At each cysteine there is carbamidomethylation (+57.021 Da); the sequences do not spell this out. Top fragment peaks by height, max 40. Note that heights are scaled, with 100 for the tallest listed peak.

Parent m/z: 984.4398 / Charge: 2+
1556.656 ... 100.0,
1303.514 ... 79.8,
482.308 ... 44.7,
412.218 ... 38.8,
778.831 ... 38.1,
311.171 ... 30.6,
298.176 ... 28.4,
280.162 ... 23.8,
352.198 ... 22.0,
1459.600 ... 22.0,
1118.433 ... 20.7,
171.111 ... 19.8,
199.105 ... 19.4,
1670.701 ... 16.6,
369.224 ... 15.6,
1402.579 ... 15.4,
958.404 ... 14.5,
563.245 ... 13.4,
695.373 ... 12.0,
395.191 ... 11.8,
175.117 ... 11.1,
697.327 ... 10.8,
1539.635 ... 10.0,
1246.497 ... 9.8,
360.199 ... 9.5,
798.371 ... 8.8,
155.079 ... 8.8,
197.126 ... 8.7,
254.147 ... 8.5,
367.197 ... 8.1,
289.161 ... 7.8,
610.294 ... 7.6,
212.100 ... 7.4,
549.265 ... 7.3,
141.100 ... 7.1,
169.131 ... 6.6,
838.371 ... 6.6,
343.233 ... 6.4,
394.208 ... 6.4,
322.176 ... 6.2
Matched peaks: 175.117 (y1); 289.161 (y2); 360.199 (y3); 610.294 (y5); 697.327 (y6); 798.371 (y7); 958.404 (y8); 1118.433 (y9); 1246.497 (y10); 1303.514 (y11); 1402.579 (y12); 1459.600 (y13); 1556.656 (y14); 778.831 (y14++); 1670.701 (y15); 199.105 (b2); 298.176 (b3); 412.218 (b4); 1539.635 (y14-NH3); 280.162 (b3-H2O); 394.208 (b4-H2O); 395.191 (b4-NH3); 549.265 (b6-NH3); 171.111 (a2); 311.171 (int(PVN))
Sequence: TPVNPGVGQCCTSSYANR
Chance of being right: 99%
Modifications: only the fixed ones | Formula: C79H126N26O29S2 | Monoisotopic mass: 1966.8625 Da | Protein match: Alpha-fetoprotein (AFP, P02771) | Organism: Homo sapiens | Neutral mass: 1966.865 Da | Residues the ladder does not order: T1-P2, S14-Y15

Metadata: The sample under study is from Homo sapiens. Recorded for this sample: clinical group: histologically normal; time: fetal; material: brain; extract: basic reversed-phase peptide fractionation; method: basic reversed-phase fractionation, LTQ Orbitrap Elite; fraction: 23. Fragmentation technique: HCD.